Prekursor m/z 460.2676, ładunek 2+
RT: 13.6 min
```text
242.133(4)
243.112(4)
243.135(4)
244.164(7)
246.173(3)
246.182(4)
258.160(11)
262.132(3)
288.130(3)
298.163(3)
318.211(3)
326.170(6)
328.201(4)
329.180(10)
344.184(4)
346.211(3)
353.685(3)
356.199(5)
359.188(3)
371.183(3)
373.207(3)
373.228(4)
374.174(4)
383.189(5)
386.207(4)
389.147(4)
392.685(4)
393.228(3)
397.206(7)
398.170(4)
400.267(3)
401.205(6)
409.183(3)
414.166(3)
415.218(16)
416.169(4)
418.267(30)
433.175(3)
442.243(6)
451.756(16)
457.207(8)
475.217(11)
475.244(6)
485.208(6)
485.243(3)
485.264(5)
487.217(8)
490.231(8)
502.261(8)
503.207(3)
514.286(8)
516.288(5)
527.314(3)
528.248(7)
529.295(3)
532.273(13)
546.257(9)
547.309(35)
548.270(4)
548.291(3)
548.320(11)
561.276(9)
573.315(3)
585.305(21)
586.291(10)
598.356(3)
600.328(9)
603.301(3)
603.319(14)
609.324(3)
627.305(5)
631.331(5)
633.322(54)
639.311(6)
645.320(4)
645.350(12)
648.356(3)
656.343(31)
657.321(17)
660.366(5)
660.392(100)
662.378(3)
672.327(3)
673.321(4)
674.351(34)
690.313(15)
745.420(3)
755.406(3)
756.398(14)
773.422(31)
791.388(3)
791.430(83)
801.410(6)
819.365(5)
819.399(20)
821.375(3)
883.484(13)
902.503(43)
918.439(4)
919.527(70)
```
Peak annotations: y2 at 246.182, y4 at 418.267, y5 at 547.309, y6 at 660.392, y7 at 791.430, b3 at 373.228, b4 at 502.261, b5 at 603.319, b6 at 674.351, b7 at 773.422, y5-H2O at 529.295, b2-H2O at 242.133, b2-NH3 at 243.112, b3-NH3 at 356.199, b4-NH3 at 485.243, b5-H2O at 585.305, b5-NH3 at 586.291, b6-H2O at 656.343, b6-NH3 at 657.321, b7-H2O at 755.406, b7-NH3 at 756.398, parent-NH3++ at 451.756, parent at 919.527, IE internal at 243.135, IET-H2O internal at 326.170, IET internal at 344.184, MIE internal at 374.174, ETAV internal at 401.205, IETA internal at 415.218
Likeliest peptide: KMIETAVK
P(correct): 99%
PTMs: none
Formula: C40H74N10O12S
Precursor error: -0.2 ppm
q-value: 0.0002
Organism: Caulobacter vibrioides
Neutral mass: 918.521 Da
Order not fixed by the main ion series: none

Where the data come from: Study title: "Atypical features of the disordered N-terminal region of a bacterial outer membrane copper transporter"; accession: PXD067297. Derived from Caulobacter vibrioides NA1000. Conditions of this sample: strain: NA1000; medium: PYE. enzyme=trypsin. The instrument in this experiment was timsTOF Pro.